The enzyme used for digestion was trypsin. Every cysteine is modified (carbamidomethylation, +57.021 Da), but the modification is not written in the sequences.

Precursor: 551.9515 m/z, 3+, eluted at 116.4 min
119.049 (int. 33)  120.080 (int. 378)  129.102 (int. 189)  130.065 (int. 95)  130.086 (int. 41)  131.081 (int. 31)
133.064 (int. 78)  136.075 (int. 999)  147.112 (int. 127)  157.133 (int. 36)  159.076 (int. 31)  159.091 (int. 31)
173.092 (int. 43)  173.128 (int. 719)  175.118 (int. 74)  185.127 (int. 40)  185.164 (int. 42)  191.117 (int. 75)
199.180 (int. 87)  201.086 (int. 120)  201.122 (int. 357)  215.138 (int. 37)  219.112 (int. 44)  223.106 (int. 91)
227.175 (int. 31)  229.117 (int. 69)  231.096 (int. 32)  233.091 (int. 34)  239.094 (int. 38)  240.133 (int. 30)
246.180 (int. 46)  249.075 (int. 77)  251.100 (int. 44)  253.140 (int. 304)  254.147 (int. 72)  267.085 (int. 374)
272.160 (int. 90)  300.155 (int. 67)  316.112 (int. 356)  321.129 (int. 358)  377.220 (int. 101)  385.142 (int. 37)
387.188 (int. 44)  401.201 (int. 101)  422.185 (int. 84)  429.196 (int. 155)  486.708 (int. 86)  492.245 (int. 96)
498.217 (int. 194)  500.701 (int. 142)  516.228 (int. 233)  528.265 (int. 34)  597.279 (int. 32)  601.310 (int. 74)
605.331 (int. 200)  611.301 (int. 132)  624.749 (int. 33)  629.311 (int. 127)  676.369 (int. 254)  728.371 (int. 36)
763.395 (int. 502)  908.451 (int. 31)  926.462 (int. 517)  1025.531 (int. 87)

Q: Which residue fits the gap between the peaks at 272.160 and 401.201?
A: Here the gap is 129.041, a match for glutamate (E) with its residue mass of 129.043.

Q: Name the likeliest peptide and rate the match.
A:
1. SIAEDIVYSALDMVK | firm, 99%

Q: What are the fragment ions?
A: 129.102 (y1-H2O), 130.086 (y1-NH3), 131.081 (SA-CO internal), 136.075 (immonium Y), 147.112 (y1), 157.133 (IA-CO internal), 159.076 (SA internal), 173.092 (AE-CO internal), 173.128 (a2), 185.127 (IA internal), 201.086 (AE internal), 201.122 (b2), 223.106 (YS-CO internal), 229.117 (DI internal), 233.091 (YS-H2O internal), 246.180 (y2), 251.100 (YS internal), 254.147 (b3-H2O), 272.160 (b3), 300.155 (ALD internal), 316.112 (AED internal), 377.220 (y3), 387.188 (SALD internal), 401.201 (b4), 429.196 (IAED internal), 492.245 (y4), 498.217 (b5-H2O), 516.228 (b5), 605.331 (y5), 611.301 (b6-H2O), 629.311 (b6), 676.369 (y6), 763.395 (y7), 908.451 (y8-H2O), 926.462 (y8), 1025.531 (y9)

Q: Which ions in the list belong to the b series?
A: b2, b3, b4, b5 and b6.

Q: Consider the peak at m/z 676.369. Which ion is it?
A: The peak at m/z 676.369 is assigned to y6, which represents the last 6 residues (ALDMVK), charge 1+.